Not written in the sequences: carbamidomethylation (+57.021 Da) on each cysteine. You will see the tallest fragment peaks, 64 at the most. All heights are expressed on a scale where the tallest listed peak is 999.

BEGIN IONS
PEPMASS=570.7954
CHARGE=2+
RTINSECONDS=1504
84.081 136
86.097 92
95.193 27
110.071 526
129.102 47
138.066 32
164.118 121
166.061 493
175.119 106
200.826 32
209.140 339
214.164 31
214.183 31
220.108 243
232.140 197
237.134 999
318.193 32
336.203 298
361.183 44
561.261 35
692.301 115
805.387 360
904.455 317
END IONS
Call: VHVIMAEEGR
Probability correct: 0.99
Theoretical neutral mass: 1139.5757 Da; Intensity explained: 74%; Measured neutral mass: 1139.576 Da
Annotated peaks:
- y1, 175.119
- y2, 232.140
- y3, 361.183
- y5, 561.261
- y6, 692.301
- y7, 805.387
- y8, 904.455
- b2, 237.134
- b3, 336.203
- b3-H2O, 318.193
- a2, 209.140
- immonium L/I, 86.097
- immonium H, 110.071

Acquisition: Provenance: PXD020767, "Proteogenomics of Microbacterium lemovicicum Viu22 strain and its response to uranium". Source species: Microbacterium sp. LEw-1055. Sample details: strain: Viu22. Digestion was done with trypsin. Measurements were performed with Q Exactive HF as the instrument.